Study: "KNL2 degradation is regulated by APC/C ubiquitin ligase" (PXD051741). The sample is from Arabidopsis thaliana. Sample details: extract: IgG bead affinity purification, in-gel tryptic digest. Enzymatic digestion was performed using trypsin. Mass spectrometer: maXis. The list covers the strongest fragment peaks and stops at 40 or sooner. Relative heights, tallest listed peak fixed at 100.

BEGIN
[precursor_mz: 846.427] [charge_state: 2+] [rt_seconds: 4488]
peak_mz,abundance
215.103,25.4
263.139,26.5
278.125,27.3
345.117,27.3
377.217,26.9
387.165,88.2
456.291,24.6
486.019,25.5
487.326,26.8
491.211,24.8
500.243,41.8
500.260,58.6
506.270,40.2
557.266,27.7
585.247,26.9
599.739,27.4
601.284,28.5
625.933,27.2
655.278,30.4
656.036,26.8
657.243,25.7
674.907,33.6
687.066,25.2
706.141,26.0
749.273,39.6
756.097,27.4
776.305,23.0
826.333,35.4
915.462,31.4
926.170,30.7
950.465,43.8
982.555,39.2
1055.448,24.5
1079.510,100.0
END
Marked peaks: y3+ = 377.217, y4+ = 506.270, y8+ = 950.465, y9+ = 1079.510, b3+ = 387.165, b4+ = 500.243
Plausible peptides:
* [-17.0265]-QFQLIEEMALEMVK (prob. 90%)
PTMs: cyclisation to pyroglutamate on the N-terminus
Chemical formula: C76H122N16O23S2
Calculated mass: 1690.8310 Da
Share of listed intensity explained: 29%
Backbone bonds with an ion: 6 of 13
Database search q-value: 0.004
Source protein: Pentatricopeptide repeat-containing protein At5g46580, chloroplastic (At5g46580, Q9LS25)
Location: 201-214
Protein's organism: Arabidopsis thaliana